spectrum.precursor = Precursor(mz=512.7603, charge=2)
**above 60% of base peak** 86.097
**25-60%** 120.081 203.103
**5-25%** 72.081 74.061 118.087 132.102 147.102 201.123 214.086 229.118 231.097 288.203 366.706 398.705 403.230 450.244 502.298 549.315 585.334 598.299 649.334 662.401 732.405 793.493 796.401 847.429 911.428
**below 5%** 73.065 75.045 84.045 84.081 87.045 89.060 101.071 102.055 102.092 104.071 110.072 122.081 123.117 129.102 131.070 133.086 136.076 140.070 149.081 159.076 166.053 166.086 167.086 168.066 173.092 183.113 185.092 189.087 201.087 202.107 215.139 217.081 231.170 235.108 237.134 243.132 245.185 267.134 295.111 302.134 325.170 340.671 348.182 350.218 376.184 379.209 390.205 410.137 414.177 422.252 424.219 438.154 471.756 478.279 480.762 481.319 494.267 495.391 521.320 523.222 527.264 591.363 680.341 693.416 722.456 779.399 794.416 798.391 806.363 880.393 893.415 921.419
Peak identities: 72.081 [imm(V)]; 86.097 [imm(L/I)]; 120.081 [imm(F)]; 132.102 [y1]; 201.123 [a2]; 229.118 [b2]; 288.203 [y2]; 295.111 [internal FM(+15.99)]; 325.170 [y5^2+]; 366.706 [y6-CH4SO^2+]; 376.184 [b3]; 398.705 [y6^2+]; 403.230 [y3]; 410.137 [internal DFM(+15.99)]; 480.762 [parent-CH4SO^2+]; 502.298 [y4]; 523.222 [b4]; 585.334 [y5-CH4SO]; 649.334 [y5]; 732.405 [y6-CH4SO]; 796.401 [y6]; 847.429 [y7-CH4SO]; 893.415 [b7]; 911.428 [y7]
Match: IDFM(+15.99)VDRL
Match confidence: confident, 99%
Lower-ranked matches: none found
Mods: oxidation on M4; Formula: C45H73N11O14S; Calculated mass: 1023.5059 Da; Matched intensity: 54%; Protein's organism: Homo sapiens

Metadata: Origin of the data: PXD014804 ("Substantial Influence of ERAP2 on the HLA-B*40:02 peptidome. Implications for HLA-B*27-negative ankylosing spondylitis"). The sample was prepared from Homo sapiens. Sample details: strain: HMy2.C1R transfected with HLA-B*40:02; material: B lymphoblastoid cells; extract: HLA class I-bound peptides (W6/32 immunoaffinity, acid elution). No protease digestion was performed before the peptides were measured. For these measurements the instrument was Q Exactive and fragmentation was done by HCD.